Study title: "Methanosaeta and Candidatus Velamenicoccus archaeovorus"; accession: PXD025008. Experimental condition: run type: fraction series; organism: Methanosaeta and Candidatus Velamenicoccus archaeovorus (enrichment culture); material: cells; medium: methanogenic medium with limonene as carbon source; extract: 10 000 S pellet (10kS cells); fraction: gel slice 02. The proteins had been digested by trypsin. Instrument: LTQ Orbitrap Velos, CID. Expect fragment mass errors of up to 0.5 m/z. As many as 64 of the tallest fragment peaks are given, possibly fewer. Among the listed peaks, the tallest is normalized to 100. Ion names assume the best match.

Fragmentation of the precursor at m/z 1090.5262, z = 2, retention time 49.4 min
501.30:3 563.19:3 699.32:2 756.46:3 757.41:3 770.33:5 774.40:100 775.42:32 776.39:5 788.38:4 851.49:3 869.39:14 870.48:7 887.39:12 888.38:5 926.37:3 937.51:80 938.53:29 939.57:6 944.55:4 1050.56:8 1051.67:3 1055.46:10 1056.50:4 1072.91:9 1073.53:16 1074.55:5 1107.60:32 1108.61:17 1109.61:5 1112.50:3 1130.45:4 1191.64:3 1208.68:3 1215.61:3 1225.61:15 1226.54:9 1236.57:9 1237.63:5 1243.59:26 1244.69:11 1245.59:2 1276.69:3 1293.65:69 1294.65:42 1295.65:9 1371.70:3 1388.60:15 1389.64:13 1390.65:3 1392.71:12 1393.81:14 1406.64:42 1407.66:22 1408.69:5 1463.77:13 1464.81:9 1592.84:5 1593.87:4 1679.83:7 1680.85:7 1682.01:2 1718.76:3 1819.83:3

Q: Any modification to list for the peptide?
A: No, nothing to report.

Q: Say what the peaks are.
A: 563.19 -> y5; 774.40 -> y7; 937.51 -> y8; 1050.56 -> y9; 1107.60 -> y10; 1236.57 -> y11; 1293.65 -> y12; 1392.71 -> y13; 1463.77 -> y14; 1592.84 -> y15; 1679.83 -> y16; 501.30 -> b5; 788.38 -> b8; 887.39 -> b9; 944.55 -> b10; 1073.53 -> b11; 1130.45 -> b12; 1243.59 -> b13; 1406.64 -> b14; 1718.76 -> b17; 1819.83 -> b18; 756.46 -> y7-H2O; 757.41 -> y7-NH3; 1276.69 -> y12-NH3; 699.32 -> b7-H2O; 770.33 -> b8-H2O; 869.39 -> b9-H2O; 926.37 -> b10-H2O; 1055.46 -> b11-H2O; 1112.50 -> b12-H2O; 1225.61 -> b13-H2O; 1388.60 -> b14-H2O; 1215.61 -> a13; 775.42 -> y7 isotope; 888.38 -> b9 isotope; 938.53 -> y8 isotope; 1051.67 -> y9 isotope; 1074.55 -> b11 isotope; 1108.61 -> y10 isotope; 1237.63 -> y11 isotope; 1244.69 -> b13 isotope; 1294.65 -> y12 isotope; 1407.66 -> b14 isotope; 1464.81 -> y14 isotope; 1593.87 -> y15 isotope; 1680.85 -> y16 isotope

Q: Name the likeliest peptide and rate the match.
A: SQDGLSEAVGEGIYPNTTSVR - confident, 99%